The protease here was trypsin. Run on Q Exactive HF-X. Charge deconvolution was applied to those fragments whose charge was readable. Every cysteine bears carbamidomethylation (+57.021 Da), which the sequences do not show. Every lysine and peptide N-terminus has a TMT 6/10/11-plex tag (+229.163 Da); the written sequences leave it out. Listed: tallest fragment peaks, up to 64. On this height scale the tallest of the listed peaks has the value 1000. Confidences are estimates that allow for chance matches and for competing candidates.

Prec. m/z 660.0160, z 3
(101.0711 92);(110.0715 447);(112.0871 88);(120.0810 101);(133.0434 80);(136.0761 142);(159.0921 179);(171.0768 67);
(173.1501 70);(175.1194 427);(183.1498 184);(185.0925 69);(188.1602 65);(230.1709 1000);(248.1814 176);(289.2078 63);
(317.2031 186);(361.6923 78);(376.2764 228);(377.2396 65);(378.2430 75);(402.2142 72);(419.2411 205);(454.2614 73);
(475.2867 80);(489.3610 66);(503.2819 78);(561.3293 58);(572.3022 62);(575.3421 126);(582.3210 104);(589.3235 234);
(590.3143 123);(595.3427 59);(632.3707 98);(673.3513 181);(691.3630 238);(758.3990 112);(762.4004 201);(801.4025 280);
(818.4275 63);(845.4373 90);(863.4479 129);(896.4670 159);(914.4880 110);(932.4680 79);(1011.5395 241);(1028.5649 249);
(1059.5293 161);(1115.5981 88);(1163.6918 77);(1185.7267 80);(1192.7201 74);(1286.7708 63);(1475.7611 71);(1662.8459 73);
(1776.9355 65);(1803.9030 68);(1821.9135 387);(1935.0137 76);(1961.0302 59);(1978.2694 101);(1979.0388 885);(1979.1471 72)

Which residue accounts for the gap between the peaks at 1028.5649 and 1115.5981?
The difference is 87.0332, which corresponds to serine (S), residue mass 87.0320.

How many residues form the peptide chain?
16 residues.

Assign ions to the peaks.
y1 +R = 175.1194; y3 +PF = 419.2411; y4 +R = 575.3421; y7 +GGE = 818.4275; y9 +PL = 1028.5649; y10 +S = 1115.5981; y14 = 1475.7611; b1 +S = 317.2031; b2 +W = 503.2819; b3 +S = 590.3143; b4 +T = 691.3630; b5 +A = 762.4004; b6 +T = 863.4479; y3-NH3 = 402.2142; y7-NH3 = 801.4025; y8-NH3 = 914.4880; y9-NH3 = 1011.5395; b3-H2O = 572.3022; b4-H2O = 673.3513; b6-H2O = 845.4373; b7-H2O = 932.4680; a1 = 289.2078; a2 = 475.2867; imm R-NH3 = 112.0871; imm F = 120.0810; imm W = 159.0921; whole tag = 230.1709

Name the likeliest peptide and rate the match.
SWSTATSPLGGERPFR 0.99

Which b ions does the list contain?
b1, b2, b3, b4, b5 and b6.

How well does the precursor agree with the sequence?
A theoretical m/z of 660.0163 puts the error at -0.5 ppm.